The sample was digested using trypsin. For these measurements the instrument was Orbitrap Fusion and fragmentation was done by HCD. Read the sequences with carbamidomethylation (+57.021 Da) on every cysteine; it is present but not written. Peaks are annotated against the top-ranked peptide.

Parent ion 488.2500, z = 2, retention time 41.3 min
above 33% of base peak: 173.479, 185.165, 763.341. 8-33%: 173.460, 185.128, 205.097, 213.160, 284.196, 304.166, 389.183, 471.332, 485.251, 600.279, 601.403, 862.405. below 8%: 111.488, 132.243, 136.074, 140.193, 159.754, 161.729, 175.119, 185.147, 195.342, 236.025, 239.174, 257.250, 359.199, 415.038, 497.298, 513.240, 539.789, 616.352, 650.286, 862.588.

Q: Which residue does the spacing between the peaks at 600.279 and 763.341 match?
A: A residue mass of 163.063, that of tyrosine (Y), matches the observed gap of 163.062.

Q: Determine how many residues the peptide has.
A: A total of 7 residues.

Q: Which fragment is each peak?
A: immonium Y at 136.074 | y1 at 175.119 | a2 at 185.165 | b2 at 213.160 | y3 at 485.251 | y4 at 600.279 | y5 at 763.341 | y6 at 862.405

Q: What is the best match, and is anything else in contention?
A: LVYDYFR
Match probability: 0.99
Other candidates: n/a

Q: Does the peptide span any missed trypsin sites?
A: Missed sites: 0.